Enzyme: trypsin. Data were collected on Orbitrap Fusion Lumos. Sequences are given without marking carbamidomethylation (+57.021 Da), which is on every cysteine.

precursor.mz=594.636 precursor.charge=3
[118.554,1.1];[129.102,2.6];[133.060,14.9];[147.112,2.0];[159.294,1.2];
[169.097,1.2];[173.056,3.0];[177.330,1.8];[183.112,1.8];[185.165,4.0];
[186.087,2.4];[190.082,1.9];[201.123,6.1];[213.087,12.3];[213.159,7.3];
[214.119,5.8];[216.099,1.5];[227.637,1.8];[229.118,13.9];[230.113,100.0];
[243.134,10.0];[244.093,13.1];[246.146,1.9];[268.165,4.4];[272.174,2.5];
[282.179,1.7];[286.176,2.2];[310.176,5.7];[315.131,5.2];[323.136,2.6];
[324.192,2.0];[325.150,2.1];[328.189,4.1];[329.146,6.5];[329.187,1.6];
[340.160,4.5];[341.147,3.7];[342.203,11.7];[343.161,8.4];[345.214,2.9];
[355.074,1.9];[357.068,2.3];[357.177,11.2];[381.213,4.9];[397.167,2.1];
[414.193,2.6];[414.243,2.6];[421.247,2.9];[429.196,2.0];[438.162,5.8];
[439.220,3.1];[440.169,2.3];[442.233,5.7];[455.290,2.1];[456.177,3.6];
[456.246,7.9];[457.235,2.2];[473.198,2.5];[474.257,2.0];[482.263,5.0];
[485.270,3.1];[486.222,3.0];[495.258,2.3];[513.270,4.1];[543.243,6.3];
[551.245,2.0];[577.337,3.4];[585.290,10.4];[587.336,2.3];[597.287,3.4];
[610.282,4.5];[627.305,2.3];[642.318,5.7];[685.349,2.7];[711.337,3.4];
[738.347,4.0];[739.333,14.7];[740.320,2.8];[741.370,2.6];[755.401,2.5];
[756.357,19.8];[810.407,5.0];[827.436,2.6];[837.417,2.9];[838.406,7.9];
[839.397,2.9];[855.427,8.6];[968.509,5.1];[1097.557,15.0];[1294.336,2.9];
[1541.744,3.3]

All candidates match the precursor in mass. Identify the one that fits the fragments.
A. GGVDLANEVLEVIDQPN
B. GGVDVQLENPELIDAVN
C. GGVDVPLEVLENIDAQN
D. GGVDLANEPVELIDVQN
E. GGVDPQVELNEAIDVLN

It is A, GGVDLANEVLEVIDQPN. Compare the matched b and y ions: 13 for A, 3 for B, 3 for C, 7 for D and 5 for E.

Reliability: very strong
Annotation:
133.060 y1
230.113 y2
473.198 y4
685.349 y6
214.119 b3
329.146 b4
442.233 b5
513.270 b6
627.305 b7
756.357 b8
855.427 b9
968.509 b10
1097.557 b11
213.087 y2-NH3
340.160 y3-H2O
341.147 y3-NH3
456.177 y4-NH3
495.258 b6-H2O
610.282 b7-NH3
738.347 b8-H2O
739.333 b8-NH3
837.417 b9-H2O
838.406 b9-NH3
485.270 a6
185.165 internal VL-CO
186.087 internal AN
201.123 internal DL-CO
213.159 internal VL
216.099 internal NE-CO
229.118 internal DL
243.134 internal LE
244.093 internal NE
315.131 internal ANE
324.192 internal EVL-H2O
325.150 internal NEV-H2O
328.189 internal VDL
342.203 internal EVL
343.161 internal NEV
357.177 internal IDQ
455.290 internal LEVI
456.246 internal NEVL